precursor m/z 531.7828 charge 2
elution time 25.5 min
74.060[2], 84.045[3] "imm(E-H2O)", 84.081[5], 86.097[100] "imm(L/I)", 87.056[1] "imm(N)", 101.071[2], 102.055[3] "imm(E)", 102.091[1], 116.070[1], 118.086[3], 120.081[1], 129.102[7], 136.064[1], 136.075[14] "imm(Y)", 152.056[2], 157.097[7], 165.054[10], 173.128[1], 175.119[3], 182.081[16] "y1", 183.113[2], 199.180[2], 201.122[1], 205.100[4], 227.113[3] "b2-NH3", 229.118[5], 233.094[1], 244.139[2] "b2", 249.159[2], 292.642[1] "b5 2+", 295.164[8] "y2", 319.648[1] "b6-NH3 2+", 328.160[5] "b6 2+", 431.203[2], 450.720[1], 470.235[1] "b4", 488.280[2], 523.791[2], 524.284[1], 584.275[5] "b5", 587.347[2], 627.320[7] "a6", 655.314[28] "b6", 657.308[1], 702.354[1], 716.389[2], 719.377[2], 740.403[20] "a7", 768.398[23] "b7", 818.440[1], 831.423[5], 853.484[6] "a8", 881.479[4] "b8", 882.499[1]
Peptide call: SRPENAIIY, fairly high
Elemental formula: C47H75N13O15
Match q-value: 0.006
Source protein: Transketolase (TKT, P29401)
Neutral mass: 1061.551 Da
Residues whose order the peaks leave open: S1-R2, P3-E4

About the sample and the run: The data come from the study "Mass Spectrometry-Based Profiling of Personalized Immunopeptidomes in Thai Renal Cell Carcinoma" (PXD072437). The biological material was derived from Homo sapiens. Sample details: material: kidney tumour tissue; clinical group: renal cell carcinoma; extract: HLA class I immunopeptides (W6/32 immunoprecipitation); fraction: 1. No protease was added before measurement. Recorded on Q Exactive HF.